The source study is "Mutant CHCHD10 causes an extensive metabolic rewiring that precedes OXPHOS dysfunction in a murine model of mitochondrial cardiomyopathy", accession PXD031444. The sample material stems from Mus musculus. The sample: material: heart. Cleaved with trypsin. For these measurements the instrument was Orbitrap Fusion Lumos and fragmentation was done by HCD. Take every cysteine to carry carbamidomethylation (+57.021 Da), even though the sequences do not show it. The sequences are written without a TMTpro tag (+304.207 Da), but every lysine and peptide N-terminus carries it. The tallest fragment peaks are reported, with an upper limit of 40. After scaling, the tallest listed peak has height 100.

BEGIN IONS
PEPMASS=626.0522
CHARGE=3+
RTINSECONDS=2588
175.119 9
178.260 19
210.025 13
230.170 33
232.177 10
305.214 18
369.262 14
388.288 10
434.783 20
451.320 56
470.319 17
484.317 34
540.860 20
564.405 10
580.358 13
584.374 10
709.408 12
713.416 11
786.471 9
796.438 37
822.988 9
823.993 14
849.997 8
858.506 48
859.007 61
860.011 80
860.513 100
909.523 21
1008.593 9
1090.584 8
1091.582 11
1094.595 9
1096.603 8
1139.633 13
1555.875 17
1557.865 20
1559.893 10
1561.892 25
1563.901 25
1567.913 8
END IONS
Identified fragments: 451.320: y1+ +K, 580.358: y2+ +E, 709.408: y3+ +E, 796.438: y4+ +S, 909.523: y5+ +I, 1008.593: y6+ +V, 1139.633: y7+ +M, 369.262: b1++ +K, 434.783: b2++ +M, 484.317: b3++ +V, 540.860: b4++ +I, 584.374: b5++ +S, 713.416: b7++ +EE, 305.214: whole tag
Best match: KMVISEEK 99%
Mass error: +1.4 ppm
Matched intensity: 33%
Bonds covered: 7 of 7
Species: Mus musculus
Observed mass: 1875.135 Da
Order not fixed by the main ion series: none